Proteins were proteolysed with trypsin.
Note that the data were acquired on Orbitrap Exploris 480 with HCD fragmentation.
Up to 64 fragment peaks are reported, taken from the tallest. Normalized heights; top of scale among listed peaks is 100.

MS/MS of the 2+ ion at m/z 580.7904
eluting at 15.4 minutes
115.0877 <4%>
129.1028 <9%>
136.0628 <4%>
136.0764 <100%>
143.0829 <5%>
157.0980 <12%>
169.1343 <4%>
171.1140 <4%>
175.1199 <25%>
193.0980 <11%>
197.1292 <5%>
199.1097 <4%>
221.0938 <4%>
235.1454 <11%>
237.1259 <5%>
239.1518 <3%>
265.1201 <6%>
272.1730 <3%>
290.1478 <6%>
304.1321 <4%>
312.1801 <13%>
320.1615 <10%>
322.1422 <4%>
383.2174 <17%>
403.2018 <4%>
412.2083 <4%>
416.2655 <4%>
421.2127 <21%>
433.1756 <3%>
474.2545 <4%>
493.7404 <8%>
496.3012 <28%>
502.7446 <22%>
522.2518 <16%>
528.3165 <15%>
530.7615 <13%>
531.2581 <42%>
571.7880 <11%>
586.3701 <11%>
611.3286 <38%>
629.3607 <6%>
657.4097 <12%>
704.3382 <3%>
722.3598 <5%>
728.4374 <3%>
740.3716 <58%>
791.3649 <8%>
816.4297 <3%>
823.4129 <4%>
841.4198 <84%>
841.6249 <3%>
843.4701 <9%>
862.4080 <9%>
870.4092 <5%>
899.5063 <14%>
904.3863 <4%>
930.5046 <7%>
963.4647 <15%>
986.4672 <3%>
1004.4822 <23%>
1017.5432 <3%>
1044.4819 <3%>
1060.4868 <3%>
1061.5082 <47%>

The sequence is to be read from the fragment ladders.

Neutral precursor mass: 1159.566 Da, from m/z 580.7904 at charge 2+.

y ions in order from the C-terminus, measured from water plus a proton (19.018):
y1 175.1199: +156.1021 = R
y2 312.1801: +137.0602 = H
y3 383.2174: +71.0373 = A
y4 496.3012: +113.0838 = L/I
y5 611.3286: +115.0274 = D
y6 740.3716: +129.0430 = E
y7 841.4198: +101.0482 = T
y8 1004.4822: +163.0624 = Y
y9 1061.5082: +57.0260 = G
MH+ minus the last y ion: 99.07 = V

From the N-terminus, the b series, with one proton (1.007) as its origin:
b ion 157.0980: +156.0907 = a gap that may be R, or G + V (this step gives no order)
b ion 320.1615: +163.0635 = Y
b ion 421.2127: +101.0512 = T
b ion 986.4672: +565.2545 = a stretch that the mass alone does not identify
Difference between MH+ less water and the last b ion: 156.10 = R

The matched sequence, VGYTEDLAHR, has a theoretical mass of 1159.562 Da. Caveat: nothing in these steps tells L from I.

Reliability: 99%
Fragment assignments: a2 at 129.1028, Y immonium at 136.0764, b2 at 157.0980, y1 at 175.1199, int GY-28 at 193.0980, int GY at 221.0938, int YT-28 at 237.1259, int YT at 265.1201, int GYT-18 at 304.1321, y2 at 312.1801, b3 at 320.1615, int GYT at 322.1422, y3 at 383.2174, b4-18 at 403.2018, y7-18^2 at 412.2083, b4 at 421.2127, b9^2 at 493.7404, y4 at 496.3012, y8^2 at 502.7446, y9-18^2 at 522.2518, y9^2 at 531.2581, prec-18^2 at 571.7880, y5 at 611.3286, y6-18 at 722.3598, y6 at 740.3716, y7-18 at 823.4129, y7 at 841.4198, b9 at 986.4672, y8 at 1004.4822, y9-17 at 1044.4819, y9 at 1061.5082
Another precursor seems to contribute: AASSGEAGIAAVR/2 at m/z 580.31, with b2 at 143.0829, y4 at 416.2655, y6 at 586.3701, y7 at 657.4097, y9 at 843.4701, y10 at 930.5046, y11 at 1017.5432